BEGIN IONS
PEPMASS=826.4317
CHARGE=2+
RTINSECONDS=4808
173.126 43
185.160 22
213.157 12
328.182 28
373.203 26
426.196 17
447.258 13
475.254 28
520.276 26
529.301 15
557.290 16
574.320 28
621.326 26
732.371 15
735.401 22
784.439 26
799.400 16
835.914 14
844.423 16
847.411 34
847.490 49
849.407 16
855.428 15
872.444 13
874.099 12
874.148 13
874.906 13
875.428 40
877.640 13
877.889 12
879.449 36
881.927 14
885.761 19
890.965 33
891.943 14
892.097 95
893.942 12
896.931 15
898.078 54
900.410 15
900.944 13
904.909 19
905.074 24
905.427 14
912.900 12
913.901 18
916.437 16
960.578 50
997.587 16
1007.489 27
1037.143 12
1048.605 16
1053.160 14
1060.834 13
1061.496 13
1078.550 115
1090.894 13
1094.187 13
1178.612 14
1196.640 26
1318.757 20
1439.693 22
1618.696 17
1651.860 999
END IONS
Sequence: VIDFVAQFEDELVK
Match probability: 90%
Other candidates: n/a
PTMs: none; Mass error: -1.0 ppm; Cleavages seen: 7 of 13; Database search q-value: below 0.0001; Protein's organism: Cuniculiplasma divulgatum; Measured neutral mass: 1650.849 Da
Peak annotations:
a2: 185.160
b2: 213.157
b3: 328.182
a4: 447.258
b4: 475.254
b5: 574.320
y6: 732.371
y7: 879.449
y8: 1007.489
y9-17: 1061.496
y9: 1078.550
y12: 1439.693

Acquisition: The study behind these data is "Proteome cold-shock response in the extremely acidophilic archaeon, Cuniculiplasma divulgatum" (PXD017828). In terms of species, the sample is from Cuniculiplasma divulgatum. The study asks how the acidophilic archaeon Cuniculiplasma divulgatum responds to a short cold shock. Triplicate exponential cultures grown at 37 °C were split; one half was placed at 0 °C for 3 h while the other half stayed at 37 °C, and intracellular proteomes were compared by label-free quantification. Conditions of this sample: strain: S5 (JCM 30642T); material: cells; medium: modified DSMZ medium 88. Proteins were proteolysed with trypsin.